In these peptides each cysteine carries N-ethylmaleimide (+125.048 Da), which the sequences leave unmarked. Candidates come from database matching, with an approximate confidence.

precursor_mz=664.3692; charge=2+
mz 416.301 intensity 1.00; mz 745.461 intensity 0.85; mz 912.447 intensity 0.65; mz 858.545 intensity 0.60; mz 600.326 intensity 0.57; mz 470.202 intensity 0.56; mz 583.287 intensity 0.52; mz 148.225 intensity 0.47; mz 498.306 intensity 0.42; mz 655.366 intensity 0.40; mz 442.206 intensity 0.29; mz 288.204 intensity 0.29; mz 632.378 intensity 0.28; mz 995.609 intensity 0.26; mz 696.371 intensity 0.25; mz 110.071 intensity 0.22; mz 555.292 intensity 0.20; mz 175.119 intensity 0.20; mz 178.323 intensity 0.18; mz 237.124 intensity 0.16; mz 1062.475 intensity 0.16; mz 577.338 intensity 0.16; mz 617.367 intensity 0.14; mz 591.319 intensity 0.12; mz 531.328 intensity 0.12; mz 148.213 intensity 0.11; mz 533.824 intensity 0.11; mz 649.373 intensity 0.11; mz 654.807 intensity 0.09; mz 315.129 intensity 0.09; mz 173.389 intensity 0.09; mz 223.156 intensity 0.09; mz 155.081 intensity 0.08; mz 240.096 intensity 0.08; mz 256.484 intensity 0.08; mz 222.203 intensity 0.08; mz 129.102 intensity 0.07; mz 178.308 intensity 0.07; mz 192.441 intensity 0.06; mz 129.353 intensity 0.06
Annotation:
416.301 y3 +LRK
531.328 y4 +D
632.378 y5 +T
745.461 y6 +L
858.545 y7 +I
995.609 y8 +H
498.306 y8++
533.824 y9++ +A
577.338 y10++ +S
470.202 b5
583.287 b6 +I
696.371 b7 +L
912.447 b9 +TD
591.319 b11++ +LR
129.102 y1-H2O
315.129 b4-H2O
442.206 a5
555.292 a6
655.366 precursor-H2O++
110.071 H immonium
Interpretation: SSSAHILTDLRK (prob. 99%)
Mods: none | Share of listed intensity explained: 70% | Bonds covered: 9 of 11 | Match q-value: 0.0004 | Order not fixed by the main ion series: L10-R11

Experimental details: Organisms in this study: Yarrowia lipolytica and Rhodotorula toruloides. Experimental condition: strain: IFO0880; material: cells; method: label-free data-dependent acquisition, Orbitrap Fusion Lumos. Enzyme used for proteolysis: trypsin. Fragmentation | HCD.